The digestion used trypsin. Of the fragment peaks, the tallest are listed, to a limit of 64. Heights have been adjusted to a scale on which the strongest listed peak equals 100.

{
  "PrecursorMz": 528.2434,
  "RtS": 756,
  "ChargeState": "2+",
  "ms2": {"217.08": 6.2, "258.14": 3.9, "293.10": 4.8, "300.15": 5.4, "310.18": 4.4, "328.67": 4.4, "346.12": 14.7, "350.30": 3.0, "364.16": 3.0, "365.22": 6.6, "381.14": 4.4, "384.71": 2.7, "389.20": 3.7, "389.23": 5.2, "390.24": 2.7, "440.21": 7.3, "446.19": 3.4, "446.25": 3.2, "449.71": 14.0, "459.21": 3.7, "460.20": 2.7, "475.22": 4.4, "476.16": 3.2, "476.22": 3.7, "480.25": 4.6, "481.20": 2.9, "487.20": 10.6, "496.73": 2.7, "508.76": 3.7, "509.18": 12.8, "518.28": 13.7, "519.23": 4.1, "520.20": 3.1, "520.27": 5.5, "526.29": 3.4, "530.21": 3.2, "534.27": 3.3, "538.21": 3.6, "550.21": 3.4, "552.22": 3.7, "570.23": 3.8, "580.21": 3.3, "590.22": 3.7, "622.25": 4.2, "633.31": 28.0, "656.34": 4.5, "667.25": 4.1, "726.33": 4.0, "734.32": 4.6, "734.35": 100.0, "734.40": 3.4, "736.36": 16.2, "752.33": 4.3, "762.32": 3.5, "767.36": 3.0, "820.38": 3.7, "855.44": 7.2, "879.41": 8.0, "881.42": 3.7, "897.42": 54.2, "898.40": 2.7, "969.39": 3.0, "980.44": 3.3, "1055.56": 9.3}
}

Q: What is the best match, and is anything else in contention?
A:
1. SAYTDEIEK 99%

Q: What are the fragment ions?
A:
y6+	734.35
y7+	897.42
y5+	633.31
TDE internal	346.12
y4+	518.28
DEIE internal	487.20
y7-H2O+	879.41
y7-H2O++	440.21
TD internal	217.08
y3+	389.23
p-H2O++	519.23
b6+	667.25
y2-H2O+	258.14
y8-NH3++	476.22
TDEI internal	459.21
b5+	538.21
b7-H2O+	762.32
b5-H2O+	520.20

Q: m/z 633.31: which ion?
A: m/z 633.31 represents y5+, namely the last 5 residues (DEIEK), charge 1+.